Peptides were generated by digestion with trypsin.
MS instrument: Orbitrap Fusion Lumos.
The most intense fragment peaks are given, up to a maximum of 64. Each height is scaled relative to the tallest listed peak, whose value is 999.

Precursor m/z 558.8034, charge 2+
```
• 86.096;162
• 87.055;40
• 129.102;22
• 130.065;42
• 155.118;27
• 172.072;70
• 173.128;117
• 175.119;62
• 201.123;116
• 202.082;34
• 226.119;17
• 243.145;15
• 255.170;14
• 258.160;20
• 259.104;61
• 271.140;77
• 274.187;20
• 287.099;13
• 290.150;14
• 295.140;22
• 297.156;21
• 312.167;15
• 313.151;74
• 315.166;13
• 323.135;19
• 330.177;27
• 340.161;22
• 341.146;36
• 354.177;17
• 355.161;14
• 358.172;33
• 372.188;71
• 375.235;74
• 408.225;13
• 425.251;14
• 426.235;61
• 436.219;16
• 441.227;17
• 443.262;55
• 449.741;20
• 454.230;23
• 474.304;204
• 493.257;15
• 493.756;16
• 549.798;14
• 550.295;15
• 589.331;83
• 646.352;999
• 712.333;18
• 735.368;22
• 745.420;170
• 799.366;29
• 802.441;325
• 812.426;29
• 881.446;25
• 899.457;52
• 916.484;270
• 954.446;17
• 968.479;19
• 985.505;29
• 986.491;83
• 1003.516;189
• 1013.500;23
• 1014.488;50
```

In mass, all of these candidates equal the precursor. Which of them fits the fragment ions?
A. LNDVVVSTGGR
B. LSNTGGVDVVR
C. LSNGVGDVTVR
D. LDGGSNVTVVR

Option C, LSNGVGDVTVR. Matched fragment ions of the b and y series: 2 for A, 7 for B, 13 for C and 4 for D.

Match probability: 0.99
Peak identities: {"86.10": "imm. L/I", "87.06": "imm. N", "172.07": "internal NG", "173.13": "a2+", "175.12": "y1+", "201.12": "b2+", "202.08": "internal SN", "259.10": "internal SNG", "271.14": "internal NGV", "274.19": "y2+", "297.16": "b3-H2O+", "315.17": "b3+", "354.18": "b4-H2O+", "355.16": "b4-NH3+", "358.17": "internal SNGV", "372.19": "b4+", "375.24": "y3+", "449.74": "y9-H2O++", "454.23": "b5-NH3+", "474.30": "y4+", "493.26": "y10-H2O++", "493.76": "y10-H2O++ iso1", "549.80": "precursor-H2O++", "550.30": "precursor-NH3++", "589.33": "y5+", "646.35": "y6+", "745.42": "y7+", "802.44": "y8+", "899.46": "y9-NH3+", "916.48": "y9+", "985.51": "y10-H2O+", "986.49": "y10-NH3+", "1003.52": "y10+"}